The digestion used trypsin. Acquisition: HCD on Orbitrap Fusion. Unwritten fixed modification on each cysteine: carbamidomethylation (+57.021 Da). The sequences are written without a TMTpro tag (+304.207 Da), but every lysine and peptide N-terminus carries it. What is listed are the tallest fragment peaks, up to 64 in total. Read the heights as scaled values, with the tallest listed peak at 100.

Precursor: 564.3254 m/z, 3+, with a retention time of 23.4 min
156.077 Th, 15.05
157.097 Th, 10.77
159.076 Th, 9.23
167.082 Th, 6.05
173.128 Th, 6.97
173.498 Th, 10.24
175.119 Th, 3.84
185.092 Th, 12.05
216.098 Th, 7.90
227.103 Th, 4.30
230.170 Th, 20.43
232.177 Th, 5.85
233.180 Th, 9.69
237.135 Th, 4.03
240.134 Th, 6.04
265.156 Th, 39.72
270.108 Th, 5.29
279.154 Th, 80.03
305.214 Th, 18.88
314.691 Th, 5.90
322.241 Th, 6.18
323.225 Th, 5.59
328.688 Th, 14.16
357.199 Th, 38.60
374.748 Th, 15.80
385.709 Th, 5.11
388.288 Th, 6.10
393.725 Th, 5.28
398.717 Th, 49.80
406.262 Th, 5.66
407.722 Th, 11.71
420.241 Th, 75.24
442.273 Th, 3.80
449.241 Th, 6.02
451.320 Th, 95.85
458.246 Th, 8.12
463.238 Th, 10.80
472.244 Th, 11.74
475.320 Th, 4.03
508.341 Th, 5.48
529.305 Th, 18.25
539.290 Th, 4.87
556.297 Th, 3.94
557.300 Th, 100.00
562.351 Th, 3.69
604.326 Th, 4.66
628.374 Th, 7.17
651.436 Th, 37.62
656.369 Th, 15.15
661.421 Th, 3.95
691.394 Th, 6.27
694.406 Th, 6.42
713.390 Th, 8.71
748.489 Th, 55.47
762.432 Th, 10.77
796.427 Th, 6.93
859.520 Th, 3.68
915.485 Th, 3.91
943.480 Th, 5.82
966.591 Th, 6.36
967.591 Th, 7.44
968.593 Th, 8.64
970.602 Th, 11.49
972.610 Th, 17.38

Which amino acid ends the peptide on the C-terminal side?
K, lysine.

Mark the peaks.
557.30	b2
451.32	y1
279.15	b2(2+)
420.24	b1
748.49	y4
398.72	b5-18(2+)
357.20	b4(2+)
651.44	y3
305.21	tag ion
529.31	a2
374.75	y4(2+)
656.37	b3
328.69	b3(2+)
185.09	internal-PS
472.24	b6(2+)
407.72	b5(2+)
463.24	b6-18(2+)
157.10	internal-VG
159.08	internal-GT
713.39	b4
628.37	a3
796.43	b5-18
167.08	internal-PS-18
943.48	b6
539.29	b2-18
227.10	internal-EP
237.14	internal-HV
915.49	a6
859.52	y5-18

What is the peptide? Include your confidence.
DHVGTEPSIK
Confidence: firm, 99%
Alternative assignments: none found

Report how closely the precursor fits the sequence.
The error is -0.2 ppm relative to the theoretical m/z of 564.3255.

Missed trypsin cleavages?
None present.

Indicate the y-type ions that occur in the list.
y1, y3 and y4.